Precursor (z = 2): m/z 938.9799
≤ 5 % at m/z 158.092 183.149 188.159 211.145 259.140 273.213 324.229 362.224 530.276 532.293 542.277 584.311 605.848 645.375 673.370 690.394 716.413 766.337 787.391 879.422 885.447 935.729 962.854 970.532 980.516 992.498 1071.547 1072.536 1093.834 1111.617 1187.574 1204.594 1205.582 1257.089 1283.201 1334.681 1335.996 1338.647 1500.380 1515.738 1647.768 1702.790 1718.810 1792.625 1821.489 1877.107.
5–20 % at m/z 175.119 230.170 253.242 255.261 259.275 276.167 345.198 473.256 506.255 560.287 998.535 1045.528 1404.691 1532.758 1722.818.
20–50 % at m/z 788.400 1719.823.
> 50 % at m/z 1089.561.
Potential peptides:
1. [TMT6plex]-DQSLDPLIMETETR - almost certain, 99%
Modified residues: a TMT 6/10/11-plex tag on the N-terminus; Error: +0.1 ppm; Cleavages seen: 11 of 13; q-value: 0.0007; Measured neutral mass: 1875.945 Da
Interpreted peaks: 175.12 y1, 276.17 y2, 506.26 y4, 766.34 y6, 879.42 y7, 992.50 y8, 1089.56 y9, 1204.59 y10, 1404.69 y12, 1532.76 y13, 345.20 b1, 473.26 b2, 560.29 b3, 673.37 b4, 788.40 b5, 885.45 b6, 998.54 b7, 1111.62 b8, 158.09 y1-NH3, 259.14 y2-NH3, 1071.55 y9-H2O, 1072.54 y9-NH3, 1515.74 y13-NH3, 542.28 b3-H2O, 980.52 b7-H2O, 532.29 a3, 645.38 a4, 183.15 int(PL-CO), 211.15 int(PL), 324.23 int(PLI), 584.31 int(PLIME), 230.17 intact tag

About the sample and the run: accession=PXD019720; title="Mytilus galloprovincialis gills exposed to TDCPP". Sample: Mytilus galloprovincialis. Experimental condition: run type: fraction series; material: gills; mixed conditions: control, solvent control (acetone) and TDCPP 10 µg/L at 7 and 28 days; extract: high pH reversed-phase peptide fraction; fraction: fraction 1. Proteins were proteolysed with trypsin. The experiment used LTQ Orbitrap Elite as its mass spectrometer.